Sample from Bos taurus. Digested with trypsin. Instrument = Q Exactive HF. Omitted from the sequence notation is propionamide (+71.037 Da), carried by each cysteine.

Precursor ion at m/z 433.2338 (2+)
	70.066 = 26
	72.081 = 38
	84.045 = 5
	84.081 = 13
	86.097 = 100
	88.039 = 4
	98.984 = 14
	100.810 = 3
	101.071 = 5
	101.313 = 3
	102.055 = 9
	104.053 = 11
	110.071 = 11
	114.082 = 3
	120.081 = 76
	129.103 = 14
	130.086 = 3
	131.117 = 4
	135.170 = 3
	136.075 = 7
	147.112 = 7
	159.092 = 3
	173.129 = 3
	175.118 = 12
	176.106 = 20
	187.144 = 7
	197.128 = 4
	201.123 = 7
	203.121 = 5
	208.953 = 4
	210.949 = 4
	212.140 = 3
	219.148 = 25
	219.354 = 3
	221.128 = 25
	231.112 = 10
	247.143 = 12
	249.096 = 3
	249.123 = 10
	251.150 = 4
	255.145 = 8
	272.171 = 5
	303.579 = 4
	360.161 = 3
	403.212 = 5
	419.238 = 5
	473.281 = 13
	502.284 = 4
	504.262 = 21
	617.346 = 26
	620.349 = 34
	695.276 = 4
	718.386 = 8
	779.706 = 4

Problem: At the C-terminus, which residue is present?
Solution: Arginine, R.

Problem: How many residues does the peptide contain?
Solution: It has 7 residues.

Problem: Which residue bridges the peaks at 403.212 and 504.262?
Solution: Difference 101.050, in line with threonine (T) (residue mass 101.048).

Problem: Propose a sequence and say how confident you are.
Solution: FTLTMPR (prob. 99%)

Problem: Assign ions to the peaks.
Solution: imm P (70.066), imm L/I (86.097), imm M (104.053), imm F (120.081), y_1 (175.118), a_2 (221.128), b_2-18 (231.112), b_2 (249.123), y_2-17 (255.145), y_2 (272.171), y_3 (403.212), y_4 (504.262), y_5 (617.346), y_6 (718.386)

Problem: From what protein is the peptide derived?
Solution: Receptor-type tyrosine-protein phosphatase F (PTPRF, A7MBJ4), residues 1107 to 1113.

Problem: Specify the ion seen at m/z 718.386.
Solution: Assignment for m/z 718.386: y_6, i.e. the last 6 residues (TLTMPR), charge 1+.

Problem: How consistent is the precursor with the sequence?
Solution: The computed m/z is 433.2337; the error is therefore +0.3 ppm.

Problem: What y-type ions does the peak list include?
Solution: y1, y2, y3, y4, y5 and y6.